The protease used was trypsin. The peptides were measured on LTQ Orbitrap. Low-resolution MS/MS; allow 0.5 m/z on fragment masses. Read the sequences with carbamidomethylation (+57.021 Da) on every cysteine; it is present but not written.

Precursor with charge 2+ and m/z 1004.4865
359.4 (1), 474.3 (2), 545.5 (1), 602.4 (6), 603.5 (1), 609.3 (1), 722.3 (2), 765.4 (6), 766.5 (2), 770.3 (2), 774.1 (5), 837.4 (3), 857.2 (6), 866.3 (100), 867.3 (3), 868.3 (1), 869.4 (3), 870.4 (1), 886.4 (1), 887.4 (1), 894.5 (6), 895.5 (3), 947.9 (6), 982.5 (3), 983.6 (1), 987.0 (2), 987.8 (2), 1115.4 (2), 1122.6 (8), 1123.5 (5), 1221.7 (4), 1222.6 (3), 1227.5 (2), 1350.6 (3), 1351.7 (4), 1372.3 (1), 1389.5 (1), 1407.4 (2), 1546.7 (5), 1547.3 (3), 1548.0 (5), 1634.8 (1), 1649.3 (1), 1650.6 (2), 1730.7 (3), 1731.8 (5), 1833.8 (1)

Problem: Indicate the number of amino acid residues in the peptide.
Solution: 18 residues in total.

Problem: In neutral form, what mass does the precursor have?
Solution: From (m/z − 1.00728) × 2 we get 2006.958 Da.

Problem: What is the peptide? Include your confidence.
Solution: NYPSPVEVIDEYGADALR
Confidence: 0.99

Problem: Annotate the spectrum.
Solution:
  474.3 y4
  602.4 y6
  603.5 y6+i
  765.4 y7
  766.5 y7+i
  770.3 b7-NH3
  774.1 y14(2+)
  857.2 y16-H2O(2+)
  866.3 y16(2+)
  869.4 b8-NH3
  870.4 b8-NH3+i
  894.5 y8
  895.5 y8+i
  982.5 b9-NH3
  983.6 b9-NH3+i
  1122.6 y10
  1123.5 y10+i
  1221.7 y11
  1222.6 y11+i
  1350.6 y12
  1546.7 y14

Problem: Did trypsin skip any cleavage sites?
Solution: No, none.

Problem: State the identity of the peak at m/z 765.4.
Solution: m/z 765.4 is identified as y7, representing the last 7 residues (YGADALR), charge 1+.